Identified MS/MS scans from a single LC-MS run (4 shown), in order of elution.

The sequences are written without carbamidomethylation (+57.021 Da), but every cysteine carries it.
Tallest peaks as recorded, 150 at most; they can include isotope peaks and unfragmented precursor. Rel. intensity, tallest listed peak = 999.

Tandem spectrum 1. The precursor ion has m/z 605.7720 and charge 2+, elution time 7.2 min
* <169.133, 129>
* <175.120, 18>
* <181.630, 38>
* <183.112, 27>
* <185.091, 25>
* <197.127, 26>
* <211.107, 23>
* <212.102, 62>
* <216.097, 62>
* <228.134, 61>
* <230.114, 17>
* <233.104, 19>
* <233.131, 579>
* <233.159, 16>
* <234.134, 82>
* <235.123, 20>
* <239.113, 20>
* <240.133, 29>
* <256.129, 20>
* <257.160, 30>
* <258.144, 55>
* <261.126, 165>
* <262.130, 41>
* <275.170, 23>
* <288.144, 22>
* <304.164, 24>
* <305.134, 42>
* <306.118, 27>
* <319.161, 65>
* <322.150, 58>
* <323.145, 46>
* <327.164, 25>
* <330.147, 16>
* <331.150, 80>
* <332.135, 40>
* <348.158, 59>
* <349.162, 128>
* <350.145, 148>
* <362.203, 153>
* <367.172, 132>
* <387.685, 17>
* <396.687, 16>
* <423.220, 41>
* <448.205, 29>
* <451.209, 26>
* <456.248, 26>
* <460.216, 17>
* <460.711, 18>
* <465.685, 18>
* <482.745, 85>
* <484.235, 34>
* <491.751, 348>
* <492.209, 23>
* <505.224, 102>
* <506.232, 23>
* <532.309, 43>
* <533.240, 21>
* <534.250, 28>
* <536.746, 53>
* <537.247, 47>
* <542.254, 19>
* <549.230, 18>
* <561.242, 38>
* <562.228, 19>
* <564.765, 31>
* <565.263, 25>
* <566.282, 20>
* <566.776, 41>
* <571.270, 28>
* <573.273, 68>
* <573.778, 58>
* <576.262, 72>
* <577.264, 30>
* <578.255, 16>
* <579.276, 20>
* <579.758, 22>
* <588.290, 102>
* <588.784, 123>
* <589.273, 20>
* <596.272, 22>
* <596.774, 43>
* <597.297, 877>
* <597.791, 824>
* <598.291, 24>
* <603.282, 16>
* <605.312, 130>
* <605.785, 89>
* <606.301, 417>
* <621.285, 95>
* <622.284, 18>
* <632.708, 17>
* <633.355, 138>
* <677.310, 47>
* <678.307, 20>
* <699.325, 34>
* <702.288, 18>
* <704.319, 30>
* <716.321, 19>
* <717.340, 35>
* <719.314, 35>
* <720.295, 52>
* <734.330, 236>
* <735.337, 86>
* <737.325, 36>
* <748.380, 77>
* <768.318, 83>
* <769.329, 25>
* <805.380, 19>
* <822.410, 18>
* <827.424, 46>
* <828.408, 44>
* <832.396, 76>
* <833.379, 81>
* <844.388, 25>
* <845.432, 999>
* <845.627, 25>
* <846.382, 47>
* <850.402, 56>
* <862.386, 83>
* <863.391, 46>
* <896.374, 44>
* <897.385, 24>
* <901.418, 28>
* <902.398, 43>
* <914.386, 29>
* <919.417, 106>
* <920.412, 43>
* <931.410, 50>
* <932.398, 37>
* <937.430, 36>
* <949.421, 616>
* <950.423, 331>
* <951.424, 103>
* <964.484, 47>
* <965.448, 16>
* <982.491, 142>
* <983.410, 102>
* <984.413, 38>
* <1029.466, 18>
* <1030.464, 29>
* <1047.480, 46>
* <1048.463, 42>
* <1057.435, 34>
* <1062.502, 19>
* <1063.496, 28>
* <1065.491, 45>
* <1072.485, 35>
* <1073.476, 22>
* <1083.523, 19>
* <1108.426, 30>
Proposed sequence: M[Oxidation]ISQGTAGEGDK as its M+1 isotope
Chance of being right: 0.90
Competing matches: none
Formula: C47H80N14O21S; Stretches of unproven order: G10-K12
Marked peaks: 949.42 is y10, 233.13 is a2, 950.42 is y10 iso1, 734.33 is y8, 261.13 is b2, 951.42 is y10 iso2, 505.22 is y5, 735.34 is y8 iso1, 862.39 is y9, 234.13 is a2 iso1, 576.26 is y6, 573.27 is prec-CH4SO++, 319.16 is y3, 212.10 is int. GTA-H2O, 348.16 is b3, 573.78 is prec-CH4SO++ iso1, 931.41 is y10-H2O, 677.31 is y7, 863.39 is y9 iso1, 596.77 is prec-H2O++ iso1, 262.13 is b2 iso1, 932.40 is y10-NH3, 577.26 is y6 iso1, 448.21 is y4, 1063.50 is y11 iso1, 197.13 is b2-CH4SO, 844.39 is y9-H2O, 596.27 is prec-H2O++, 533.24 is b5, 678.31 is y7 iso1, 716.32 is y8-H2O, 1062.50 is y11, 230.11 is int. GTA, 330.15 is b3-H2O

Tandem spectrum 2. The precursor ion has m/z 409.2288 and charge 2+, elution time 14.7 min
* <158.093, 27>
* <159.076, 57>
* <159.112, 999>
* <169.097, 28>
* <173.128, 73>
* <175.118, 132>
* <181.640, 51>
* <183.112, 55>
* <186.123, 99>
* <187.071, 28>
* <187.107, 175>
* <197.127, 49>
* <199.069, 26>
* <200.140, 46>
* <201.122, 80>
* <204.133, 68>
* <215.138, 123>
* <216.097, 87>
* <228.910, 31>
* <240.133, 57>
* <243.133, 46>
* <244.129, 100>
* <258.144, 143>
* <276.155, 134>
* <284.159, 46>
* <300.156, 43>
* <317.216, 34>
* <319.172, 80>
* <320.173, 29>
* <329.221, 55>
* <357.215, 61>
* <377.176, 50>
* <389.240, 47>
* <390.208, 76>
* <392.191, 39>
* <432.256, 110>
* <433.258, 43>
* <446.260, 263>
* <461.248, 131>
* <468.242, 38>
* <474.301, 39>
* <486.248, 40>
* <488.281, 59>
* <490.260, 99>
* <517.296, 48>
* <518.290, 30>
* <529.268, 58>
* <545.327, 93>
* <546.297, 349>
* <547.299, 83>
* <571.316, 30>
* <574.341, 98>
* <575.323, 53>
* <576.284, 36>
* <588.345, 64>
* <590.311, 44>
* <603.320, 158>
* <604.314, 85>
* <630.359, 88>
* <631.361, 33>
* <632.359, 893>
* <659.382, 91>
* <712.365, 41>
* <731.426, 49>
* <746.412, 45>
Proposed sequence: ASINLGSR
Chance of being right: 0.90
Competing matches: none
Formula: C33H60N12O12; Error: -2.8 ppm; From protein: Nucleus-vacuole junction protein 2 (NVJ2, Q06833); Stretches of unproven order: G6-S7
Marked peaks: 546.30 is y5, 175.12 is y1, 432.26 is y4, 659.38 is y6, 547.30 is y5 iso1, 319.17 is y3, 529.27 is y5-NH3, 159.08 is b2, 746.41 is y7, 433.26 is y4 iso1, 320.17 is y3 iso1, 158.09 is y1-NH3
Probably co-isolated: SVSVGIEK, charge 2, m/z 409.73; its peaks: 187.11 is b2, 276.16 is y2, 389.24 is y3, 446.26 is y4, 545.33 is y5, 632.36 is y6, 731.43 is y7

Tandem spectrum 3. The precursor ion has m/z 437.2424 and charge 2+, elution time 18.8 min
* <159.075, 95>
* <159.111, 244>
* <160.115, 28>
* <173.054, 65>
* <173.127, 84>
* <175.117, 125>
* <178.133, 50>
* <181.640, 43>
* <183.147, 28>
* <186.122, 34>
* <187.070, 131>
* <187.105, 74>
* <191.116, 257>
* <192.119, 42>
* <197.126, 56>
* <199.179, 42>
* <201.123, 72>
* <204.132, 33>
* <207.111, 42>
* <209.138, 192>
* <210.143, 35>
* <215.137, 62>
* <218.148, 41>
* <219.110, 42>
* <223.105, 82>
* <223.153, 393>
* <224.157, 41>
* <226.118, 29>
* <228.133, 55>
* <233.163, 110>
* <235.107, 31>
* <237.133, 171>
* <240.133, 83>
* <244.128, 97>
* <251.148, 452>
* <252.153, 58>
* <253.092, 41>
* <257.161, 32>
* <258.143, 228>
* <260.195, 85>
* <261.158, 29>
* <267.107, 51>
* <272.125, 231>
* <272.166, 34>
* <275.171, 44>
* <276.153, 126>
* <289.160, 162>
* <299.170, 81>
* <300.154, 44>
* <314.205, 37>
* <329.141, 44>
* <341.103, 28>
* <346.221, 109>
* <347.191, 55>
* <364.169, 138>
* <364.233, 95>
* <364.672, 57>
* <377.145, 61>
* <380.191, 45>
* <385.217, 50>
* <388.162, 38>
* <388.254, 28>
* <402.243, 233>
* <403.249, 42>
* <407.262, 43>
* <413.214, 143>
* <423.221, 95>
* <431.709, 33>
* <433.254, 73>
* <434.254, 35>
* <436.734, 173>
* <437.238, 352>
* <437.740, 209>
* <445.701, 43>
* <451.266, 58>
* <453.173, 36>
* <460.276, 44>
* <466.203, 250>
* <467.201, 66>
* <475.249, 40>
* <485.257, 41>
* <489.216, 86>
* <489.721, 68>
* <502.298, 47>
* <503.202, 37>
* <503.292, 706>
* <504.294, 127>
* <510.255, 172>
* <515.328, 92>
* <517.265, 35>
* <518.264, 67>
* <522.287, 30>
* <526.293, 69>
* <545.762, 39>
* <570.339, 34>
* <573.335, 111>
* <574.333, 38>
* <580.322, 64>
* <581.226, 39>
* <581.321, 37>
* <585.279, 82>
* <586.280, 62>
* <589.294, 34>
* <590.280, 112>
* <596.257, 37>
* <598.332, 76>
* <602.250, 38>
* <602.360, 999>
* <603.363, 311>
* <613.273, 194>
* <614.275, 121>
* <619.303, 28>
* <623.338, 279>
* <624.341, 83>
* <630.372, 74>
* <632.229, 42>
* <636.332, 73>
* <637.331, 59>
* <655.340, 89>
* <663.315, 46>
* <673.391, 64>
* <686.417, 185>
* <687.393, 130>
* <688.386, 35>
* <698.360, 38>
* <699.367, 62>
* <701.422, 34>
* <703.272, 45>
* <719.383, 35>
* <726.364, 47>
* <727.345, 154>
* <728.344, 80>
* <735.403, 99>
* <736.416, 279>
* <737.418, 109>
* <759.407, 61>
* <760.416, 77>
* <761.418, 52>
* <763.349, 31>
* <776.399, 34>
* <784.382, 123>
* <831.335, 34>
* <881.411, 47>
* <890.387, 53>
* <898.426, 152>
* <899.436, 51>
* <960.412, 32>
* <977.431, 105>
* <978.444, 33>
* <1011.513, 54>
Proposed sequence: DGVVTINR
Chance of being right: 0.95
Competing matches: none
Formula: C36H64N12O13; Error: -1.5 ppm; From protein: Transcription initiation factor IIA large subunit (TOA1, P32773); Stretches of unproven order: D1-G2
Marked peaks: 602.36 is y5, 503.29 is y4, 437.24 is prec++, 603.36 is y5 iso1, 402.24 is y3, 272.13 is b3, 437.74 is prec++ iso1, 289.16 is y2, 504.29 is y4 iso1, 175.12 is y1, 244.13 is a3, 173.05 is b2, 699.37 is b7, 385.22 is y3-NH3, 403.25 is y3 iso1, 314.21 is int. VTI, 701.42 is y6
Probably co-isolated: HVNDFLK, charge 2, m/z 436.73; its peaks: 237.13 is b2, 260.20 is y2, 407.26 is y3, 466.20 is b4, 522.29 is y4, 613.27 is b5, 636.33 is y5, 735.40 is y6

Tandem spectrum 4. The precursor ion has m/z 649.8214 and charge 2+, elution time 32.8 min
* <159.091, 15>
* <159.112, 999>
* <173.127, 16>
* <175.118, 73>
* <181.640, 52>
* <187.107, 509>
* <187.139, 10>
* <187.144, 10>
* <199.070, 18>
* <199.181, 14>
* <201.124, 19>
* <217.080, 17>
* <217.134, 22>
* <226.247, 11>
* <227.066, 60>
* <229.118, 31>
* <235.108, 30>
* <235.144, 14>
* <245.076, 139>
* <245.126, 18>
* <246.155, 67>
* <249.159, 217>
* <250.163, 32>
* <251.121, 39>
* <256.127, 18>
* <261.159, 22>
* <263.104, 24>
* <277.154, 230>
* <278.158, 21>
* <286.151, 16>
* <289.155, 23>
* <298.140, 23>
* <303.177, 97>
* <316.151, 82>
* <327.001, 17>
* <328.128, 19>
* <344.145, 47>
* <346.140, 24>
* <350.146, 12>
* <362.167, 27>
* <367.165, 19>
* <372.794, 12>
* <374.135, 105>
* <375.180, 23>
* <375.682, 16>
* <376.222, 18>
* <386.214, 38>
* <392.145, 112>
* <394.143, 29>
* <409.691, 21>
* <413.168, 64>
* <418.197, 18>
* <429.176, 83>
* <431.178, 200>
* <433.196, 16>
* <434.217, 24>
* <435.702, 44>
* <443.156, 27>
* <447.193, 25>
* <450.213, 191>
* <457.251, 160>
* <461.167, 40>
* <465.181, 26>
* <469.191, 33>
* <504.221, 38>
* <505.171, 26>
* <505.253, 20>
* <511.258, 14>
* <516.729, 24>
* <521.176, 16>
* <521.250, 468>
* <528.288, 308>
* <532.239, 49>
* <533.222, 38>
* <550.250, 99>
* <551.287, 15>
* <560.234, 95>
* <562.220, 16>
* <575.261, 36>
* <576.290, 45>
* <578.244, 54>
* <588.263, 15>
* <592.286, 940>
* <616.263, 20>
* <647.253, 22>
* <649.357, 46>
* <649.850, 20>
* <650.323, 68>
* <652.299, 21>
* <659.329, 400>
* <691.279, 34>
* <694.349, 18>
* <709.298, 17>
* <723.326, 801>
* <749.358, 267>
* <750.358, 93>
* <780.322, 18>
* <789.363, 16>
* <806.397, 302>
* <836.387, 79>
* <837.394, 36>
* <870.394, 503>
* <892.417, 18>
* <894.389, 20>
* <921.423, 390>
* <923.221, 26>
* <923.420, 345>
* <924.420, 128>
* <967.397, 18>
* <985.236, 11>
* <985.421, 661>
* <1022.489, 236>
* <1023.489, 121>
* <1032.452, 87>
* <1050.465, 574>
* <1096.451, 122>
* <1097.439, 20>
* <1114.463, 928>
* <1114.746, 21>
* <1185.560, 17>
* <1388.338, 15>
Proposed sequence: LYVSSPGSFDAR
Chance of being right: 0.90
Competing matches: none
Formula: C58H87N15O19; Error: -1.6 ppm; From protein: Uncharacterized protein YJL132W (YJL132W, P47014); Stretches of unproven order: G7-D10
Marked peaks: 923.42 is y9, 749.36 is y7, 1022.49 is y10, 277.15 is b2, 249.16 is a2, 924.42 is y9 iso1, 1023.49 is y10 iso1, 750.36 is y7 iso1, 836.39 is y8, 175.12 is y1, 246.16 is y2, 837.39 is y8 iso1, 250.16 is a2 iso1, 375.18 is y7++, 278.16 is b2 iso1, 409.69 is y8-H2O++, 652.30 is y6, 376.22 is b3, 1185.56 is y11, 375.68 is y7++ iso1

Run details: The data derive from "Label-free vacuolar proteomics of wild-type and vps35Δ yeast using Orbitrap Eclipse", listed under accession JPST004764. The sample was obtained from Saccharomyces cerevisiae. Conditions of this sample: strain: BY4741; material: isolated vacuoles; genotype: vps35 deletion; time: stationary phase. Enzyme: trypsin. Spectra were acquired by HCD fragmentation; the instrument was Orbitrap Eclipse.